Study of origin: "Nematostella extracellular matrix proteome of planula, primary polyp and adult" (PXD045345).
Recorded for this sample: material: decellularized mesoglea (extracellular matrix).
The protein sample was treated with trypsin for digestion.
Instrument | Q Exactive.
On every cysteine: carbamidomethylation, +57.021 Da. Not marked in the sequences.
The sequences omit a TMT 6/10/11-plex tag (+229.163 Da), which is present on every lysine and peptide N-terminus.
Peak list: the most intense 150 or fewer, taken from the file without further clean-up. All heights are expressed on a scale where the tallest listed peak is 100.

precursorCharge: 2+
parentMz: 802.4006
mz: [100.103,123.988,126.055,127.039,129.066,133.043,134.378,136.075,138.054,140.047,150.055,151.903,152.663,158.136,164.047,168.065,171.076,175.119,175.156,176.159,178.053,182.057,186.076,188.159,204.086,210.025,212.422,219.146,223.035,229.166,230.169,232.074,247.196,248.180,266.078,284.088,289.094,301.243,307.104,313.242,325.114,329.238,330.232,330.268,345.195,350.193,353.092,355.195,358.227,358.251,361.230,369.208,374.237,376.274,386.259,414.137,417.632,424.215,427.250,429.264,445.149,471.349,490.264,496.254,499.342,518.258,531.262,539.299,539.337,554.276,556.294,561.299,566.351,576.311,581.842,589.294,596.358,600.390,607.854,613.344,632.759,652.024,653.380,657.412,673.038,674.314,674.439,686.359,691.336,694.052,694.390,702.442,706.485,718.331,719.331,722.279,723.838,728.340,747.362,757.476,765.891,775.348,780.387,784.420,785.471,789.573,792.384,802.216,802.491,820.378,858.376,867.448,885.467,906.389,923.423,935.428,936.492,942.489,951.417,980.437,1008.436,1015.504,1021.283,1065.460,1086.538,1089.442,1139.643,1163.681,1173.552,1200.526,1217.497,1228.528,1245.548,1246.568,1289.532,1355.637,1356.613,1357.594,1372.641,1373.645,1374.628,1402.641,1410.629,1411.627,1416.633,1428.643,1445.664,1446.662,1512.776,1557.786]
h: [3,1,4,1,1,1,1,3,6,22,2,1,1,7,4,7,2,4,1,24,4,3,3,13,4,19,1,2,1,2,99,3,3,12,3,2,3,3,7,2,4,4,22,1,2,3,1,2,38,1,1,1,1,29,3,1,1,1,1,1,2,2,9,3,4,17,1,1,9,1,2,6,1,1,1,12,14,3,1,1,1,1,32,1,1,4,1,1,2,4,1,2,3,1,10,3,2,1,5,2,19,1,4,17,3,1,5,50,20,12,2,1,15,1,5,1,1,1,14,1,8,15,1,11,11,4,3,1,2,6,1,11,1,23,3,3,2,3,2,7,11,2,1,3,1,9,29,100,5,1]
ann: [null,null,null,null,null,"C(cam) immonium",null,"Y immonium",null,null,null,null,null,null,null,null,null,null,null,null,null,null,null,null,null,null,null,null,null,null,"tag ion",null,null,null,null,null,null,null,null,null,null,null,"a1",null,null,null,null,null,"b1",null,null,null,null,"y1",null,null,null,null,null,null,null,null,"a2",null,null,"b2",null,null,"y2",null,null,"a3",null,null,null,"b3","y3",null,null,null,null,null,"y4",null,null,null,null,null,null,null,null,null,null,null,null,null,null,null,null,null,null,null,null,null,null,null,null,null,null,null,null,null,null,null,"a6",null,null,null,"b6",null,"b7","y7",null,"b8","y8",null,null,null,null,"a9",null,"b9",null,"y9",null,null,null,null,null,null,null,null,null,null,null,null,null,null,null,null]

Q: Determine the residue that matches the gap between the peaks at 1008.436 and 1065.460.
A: They sit 57.024 apart, and that matches glycine (G) (residue mass 57.021).

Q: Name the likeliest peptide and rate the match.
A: QCANTM[Oxidation]GGYK (prob. 99%)

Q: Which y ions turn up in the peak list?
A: y1, y2, y3, y4, y7, y8 and y9.